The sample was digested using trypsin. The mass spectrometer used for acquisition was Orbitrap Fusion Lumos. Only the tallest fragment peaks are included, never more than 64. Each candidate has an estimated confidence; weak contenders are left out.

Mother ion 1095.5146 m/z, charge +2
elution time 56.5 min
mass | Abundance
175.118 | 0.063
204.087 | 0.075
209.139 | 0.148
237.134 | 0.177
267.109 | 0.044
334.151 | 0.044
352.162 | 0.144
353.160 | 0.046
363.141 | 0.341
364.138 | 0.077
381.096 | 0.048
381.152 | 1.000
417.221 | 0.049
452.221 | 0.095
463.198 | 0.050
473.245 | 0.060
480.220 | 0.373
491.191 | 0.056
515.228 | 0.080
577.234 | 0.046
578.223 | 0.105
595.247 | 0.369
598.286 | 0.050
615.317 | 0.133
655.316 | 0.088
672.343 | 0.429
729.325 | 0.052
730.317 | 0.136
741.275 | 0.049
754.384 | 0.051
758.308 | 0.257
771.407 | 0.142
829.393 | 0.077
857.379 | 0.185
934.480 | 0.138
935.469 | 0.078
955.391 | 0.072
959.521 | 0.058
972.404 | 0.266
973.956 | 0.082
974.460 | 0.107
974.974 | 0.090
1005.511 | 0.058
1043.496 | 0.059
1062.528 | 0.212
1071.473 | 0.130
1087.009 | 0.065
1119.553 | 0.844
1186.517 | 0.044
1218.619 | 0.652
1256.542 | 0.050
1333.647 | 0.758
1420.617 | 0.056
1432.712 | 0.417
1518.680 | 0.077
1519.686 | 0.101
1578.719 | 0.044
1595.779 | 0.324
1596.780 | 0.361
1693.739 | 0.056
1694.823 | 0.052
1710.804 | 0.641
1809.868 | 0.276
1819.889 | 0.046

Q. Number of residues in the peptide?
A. Its length is 20 residues.

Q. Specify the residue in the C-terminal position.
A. Arginine [R].

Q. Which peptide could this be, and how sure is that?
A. NEHVDYVDVGGAYVGPTQNR
Confidence: 0.99
Competing matches: n/a

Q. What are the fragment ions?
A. y1 175.118 | int(HV-CO) 209.139 | int(HV) 237.134 | int(EH) 267.109 | int(HVD) 352.162 | a3 353.160 | b3-H2O 363.141 | b3 381.152 | y3 417.221 | a4 452.221 | b4-NH3 463.198 | b4 480.220 | int(HVDY) 515.228 | b5-H2O 577.234 | b5-NH3 578.223 | b5 595.247 | y5-NH3 598.286 | y5 615.317 | y6-NH3 655.316 | y6 672.343 | a6 730.317 | b6-NH3 741.275 | y7-NH3 754.384 | b6 758.308 | y7 771.407 | b7 857.379 | y8 934.480 | b8-NH3 955.391 | b8 972.404 | y18²⁺ 973.956 | y18²⁺ M+1 974.460 | y9 1005.511 | y10 1062.528 | b9 1071.473 | precursor-NH3²⁺ 1087.009 | y11 1119.553 | y12 1218.619 | b12 1256.542 | y13 1333.647 | y14 1432.712 | b14 1518.680 | b14 M+1 1519.686 | y15 1595.779 | y15 M+1 1596.780 | y16 1710.804 | y17 1809.868

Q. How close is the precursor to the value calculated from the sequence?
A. Theoretical m/z 1095.5142; mass error +0.4 ppm.

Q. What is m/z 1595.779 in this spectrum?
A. Ion: y15. m/z: 1595.779. Corresponds to the last 15 residues (YVDVGGAYVGPTQNR), charge 1+.

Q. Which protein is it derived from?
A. Amine oxidase [flavin-containing] A (MAOA, P21397), residues 57 to 76.

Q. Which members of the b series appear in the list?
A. b3, b4, b5, b6, b7, b8, b9, b12 and b14.